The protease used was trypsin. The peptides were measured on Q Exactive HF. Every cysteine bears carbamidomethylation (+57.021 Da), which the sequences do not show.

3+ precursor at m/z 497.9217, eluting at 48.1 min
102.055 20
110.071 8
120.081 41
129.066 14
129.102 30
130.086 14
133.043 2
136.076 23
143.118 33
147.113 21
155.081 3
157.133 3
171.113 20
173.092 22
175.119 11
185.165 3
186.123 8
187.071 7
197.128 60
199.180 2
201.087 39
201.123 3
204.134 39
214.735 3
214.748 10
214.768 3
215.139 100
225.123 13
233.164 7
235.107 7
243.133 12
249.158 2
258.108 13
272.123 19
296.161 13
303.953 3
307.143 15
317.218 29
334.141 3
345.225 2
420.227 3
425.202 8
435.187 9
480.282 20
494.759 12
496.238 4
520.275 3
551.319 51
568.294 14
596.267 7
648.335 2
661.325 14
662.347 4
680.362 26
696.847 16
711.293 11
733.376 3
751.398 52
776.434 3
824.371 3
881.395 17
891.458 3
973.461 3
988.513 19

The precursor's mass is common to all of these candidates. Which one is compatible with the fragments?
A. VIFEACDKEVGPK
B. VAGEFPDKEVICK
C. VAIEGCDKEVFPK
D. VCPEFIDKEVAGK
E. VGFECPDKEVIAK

VAGEFPDKEVICK (B). Matched b and y ions by option: 2 for A, 13 for B, 4 for C, 4 for D and 2 for E.

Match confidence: 99%
Peak labels: [(147.113, "y1"), (307.143, "y2"), (420.227, "y3"), (648.335, "y5"), (776.434, "y6"), (891.458, "y7"), (988.513, "y8"), (494.759, "y8²⁺"), (568.294, "y9²⁺"), (661.325, "y11²⁺"), (696.847, "y12²⁺"), (171.113, "b2"), (973.461, "b9"), (129.102, "y1-H2O"), (130.086, "y1-NH3"), (143.118, "a2"), (258.108, "internal AGE"), (334.141, "internal GEF"), (102.055, "Imm-E"), (120.081, "Imm-F"), (133.043, "Imm-C(cam)")]
Likely also present: EIAEAYLGK (2+), giving y2 204.134, b2 243.133, y3 317.218, y4 480.282, y5 551.319, y6 680.362, y7 751.398